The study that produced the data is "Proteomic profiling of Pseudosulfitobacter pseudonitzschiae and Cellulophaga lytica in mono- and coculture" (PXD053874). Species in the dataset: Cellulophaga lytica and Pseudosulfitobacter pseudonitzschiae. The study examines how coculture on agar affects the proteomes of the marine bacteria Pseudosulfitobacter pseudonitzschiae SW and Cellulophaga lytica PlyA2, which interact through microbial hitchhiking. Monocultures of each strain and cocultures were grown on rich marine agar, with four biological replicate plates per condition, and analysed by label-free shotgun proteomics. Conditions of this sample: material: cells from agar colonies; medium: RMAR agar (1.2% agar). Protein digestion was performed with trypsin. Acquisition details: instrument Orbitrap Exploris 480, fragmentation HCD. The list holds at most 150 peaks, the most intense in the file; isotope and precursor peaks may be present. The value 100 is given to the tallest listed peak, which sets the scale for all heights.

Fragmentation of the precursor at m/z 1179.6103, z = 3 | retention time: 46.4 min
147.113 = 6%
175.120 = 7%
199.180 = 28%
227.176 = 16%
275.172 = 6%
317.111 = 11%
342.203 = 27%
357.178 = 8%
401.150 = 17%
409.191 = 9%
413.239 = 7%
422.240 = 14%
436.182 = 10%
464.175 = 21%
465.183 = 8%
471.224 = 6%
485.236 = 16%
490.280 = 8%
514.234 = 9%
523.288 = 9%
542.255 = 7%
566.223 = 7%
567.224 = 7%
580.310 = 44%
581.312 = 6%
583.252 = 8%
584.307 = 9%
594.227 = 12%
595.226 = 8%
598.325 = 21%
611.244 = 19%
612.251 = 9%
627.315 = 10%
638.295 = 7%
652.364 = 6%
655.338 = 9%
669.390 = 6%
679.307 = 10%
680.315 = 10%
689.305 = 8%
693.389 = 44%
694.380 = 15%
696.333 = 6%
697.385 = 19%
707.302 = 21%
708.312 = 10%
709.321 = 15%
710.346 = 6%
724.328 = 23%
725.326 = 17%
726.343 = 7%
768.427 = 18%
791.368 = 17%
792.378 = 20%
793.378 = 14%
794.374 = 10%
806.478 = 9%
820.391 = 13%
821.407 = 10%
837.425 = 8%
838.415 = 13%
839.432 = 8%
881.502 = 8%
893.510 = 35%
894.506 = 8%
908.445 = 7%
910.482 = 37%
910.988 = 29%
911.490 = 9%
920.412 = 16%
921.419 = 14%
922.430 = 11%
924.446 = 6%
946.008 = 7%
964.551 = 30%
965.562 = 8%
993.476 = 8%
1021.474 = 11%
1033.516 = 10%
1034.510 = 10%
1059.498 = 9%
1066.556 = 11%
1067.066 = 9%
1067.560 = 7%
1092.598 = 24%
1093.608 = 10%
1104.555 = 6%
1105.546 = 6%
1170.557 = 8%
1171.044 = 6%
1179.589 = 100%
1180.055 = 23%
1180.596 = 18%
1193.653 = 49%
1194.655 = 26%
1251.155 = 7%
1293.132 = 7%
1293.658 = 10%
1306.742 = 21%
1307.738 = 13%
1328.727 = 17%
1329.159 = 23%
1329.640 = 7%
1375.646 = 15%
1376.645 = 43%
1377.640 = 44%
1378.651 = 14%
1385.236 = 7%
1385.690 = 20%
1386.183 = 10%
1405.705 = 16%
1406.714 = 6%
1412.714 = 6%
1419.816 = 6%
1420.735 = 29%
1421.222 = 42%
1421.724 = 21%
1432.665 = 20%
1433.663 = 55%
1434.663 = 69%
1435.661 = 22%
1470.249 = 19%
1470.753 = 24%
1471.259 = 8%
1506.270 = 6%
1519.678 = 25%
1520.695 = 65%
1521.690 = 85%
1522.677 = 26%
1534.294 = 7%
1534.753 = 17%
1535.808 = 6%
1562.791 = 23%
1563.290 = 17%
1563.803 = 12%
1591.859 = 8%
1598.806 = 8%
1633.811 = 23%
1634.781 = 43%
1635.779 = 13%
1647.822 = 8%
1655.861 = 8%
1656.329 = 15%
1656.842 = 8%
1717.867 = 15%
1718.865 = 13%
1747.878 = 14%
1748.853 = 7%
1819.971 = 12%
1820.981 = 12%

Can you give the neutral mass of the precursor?
M = (m/z − 1.00728) × 3 = 3535.809 Da.

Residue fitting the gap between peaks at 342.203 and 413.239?
Between the peaks lies a gap of 71.036, matching alanine (A), for which the residue mass is 71.037.

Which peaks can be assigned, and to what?
| m/z | ion |
|---|---|
| 147.113 | y1+ +K |
| 275.172 | y2+ +Q |
| 422.240 | y3+ +F |
| 523.288 | y4+ +T |
| 580.310 | y5+ +G |
| 693.389 | y6+ +L |
| 806.478 | y7+ +I |
| 893.510 | y8+ +S |
| 964.551 | y9+ +A |
| 1092.598 | y10+ +Q |
| 1193.653 | y11+ +T |
| 1306.742 | y12+ +L |
| 1419.816 | y13+ +L |
| 1591.859 | y15+ +GD |
| 1819.971 | y17+ +PM |
| 910.482 | y17++ |
| 946.008 | y18++ +A |
| 1066.556 | y21++ +PGS |
| 1293.132 | y25++ |
| 1420.735 | y28++ +AIA |
| 1470.249 | y29++ +V |
| 1534.294 | y31++ +GA |
| 1562.791 | y32++ +G |
| 227.176 | b2+ +LL |
| 342.203 | b3+ +D |
| 413.239 | b4+ +A |
| 598.325 | b7+ +GGA |
| 697.385 | b8+ +V |
| 768.427 | b9+ +A |
| 881.502 | b10+ +I |
| 1405.705 | b15+ |
| 1717.867 | b19+ |
| 1059.498 | b23++ |
| 993.476 | b22-NH3++ |
| 199.180 | a2+ |
| 669.390 | a8+ |
| 357.178 | int. LDAG |
| 401.150 | int. PMGD |
| 514.234 | int. PMGDL |
| 627.315 | int. PMGDLL |
| 581.312 | y5+ M+1 |
| 894.506 | y8+ M+1 |
| 910.988 | y17++ M+1 |
| 911.490 | y17++ M+2 |
| 965.562 | y9+ M+1 |
| 1067.066 | y21++ M+1 |
| 1067.560 | y21++ M+2 |
| 1093.608 | y10+ M+1 |
| 1194.655 | y11+ M+1 |
| 1307.738 | y12+ M+1 |
| 1406.714 | b15+ M+1 |
| 1470.753 | y29++ M+1 |
| 1471.259 | y29++ M+2 |
| 1563.290 | y32++ M+1 |
| 1563.803 | y32++ M+2 |
| 1718.865 | b19+ M+1 |
| 1820.981 | y17+ M+1 |

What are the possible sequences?
* LLDAGGAVAIASDHNPGSAPMGDLLTQASILGTFQK (99%)

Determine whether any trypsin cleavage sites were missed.
No missed cleavages.